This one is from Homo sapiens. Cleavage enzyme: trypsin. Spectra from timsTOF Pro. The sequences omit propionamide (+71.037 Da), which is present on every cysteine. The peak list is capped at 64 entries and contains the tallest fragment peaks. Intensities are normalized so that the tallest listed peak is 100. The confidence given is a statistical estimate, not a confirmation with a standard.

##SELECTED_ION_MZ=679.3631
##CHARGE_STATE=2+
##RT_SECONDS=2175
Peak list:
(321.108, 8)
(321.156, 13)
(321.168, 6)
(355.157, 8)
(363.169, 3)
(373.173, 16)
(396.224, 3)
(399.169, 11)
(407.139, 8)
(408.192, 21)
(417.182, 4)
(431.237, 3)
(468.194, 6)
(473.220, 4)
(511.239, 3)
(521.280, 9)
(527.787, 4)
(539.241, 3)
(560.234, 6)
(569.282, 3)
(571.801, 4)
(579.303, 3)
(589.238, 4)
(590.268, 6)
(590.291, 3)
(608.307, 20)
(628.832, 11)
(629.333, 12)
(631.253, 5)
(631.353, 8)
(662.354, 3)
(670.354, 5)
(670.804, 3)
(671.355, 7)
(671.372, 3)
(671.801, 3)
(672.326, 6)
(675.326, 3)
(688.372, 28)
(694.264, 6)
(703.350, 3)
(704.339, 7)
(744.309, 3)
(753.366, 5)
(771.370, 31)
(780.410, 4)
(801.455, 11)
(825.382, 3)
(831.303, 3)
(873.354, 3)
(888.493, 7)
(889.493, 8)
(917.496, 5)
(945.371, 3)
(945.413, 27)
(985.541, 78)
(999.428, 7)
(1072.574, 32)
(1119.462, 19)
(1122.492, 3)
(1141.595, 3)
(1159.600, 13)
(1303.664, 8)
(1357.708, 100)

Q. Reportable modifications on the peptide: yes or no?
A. No modifications to list.

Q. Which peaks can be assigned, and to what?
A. y3 431.237 | y5 631.353 | y6 688.372 | y7 801.455 | y8 888.493 | y9 985.541 | y10 1072.574 | y11 1159.600 | y12²⁺ 628.832 | b4 373.173 | y6-NH3 671.355 | y10-H2O²⁺ 527.787 | y11-H2O 1141.595 | y11-NH3²⁺ 571.801 | b4-H2O 355.157 | b6-H2O 539.241 | precursor-H2O²⁺ 670.354 | precursor 1357.708 | y12²⁺ isotope 629.333

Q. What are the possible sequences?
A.
#1 TPSSPSLGSLQQR - secure

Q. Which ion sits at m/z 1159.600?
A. That's y11 at m/z 1159.600, in other words the last 11 residues (SSPSLGSLQQR), charge 1+.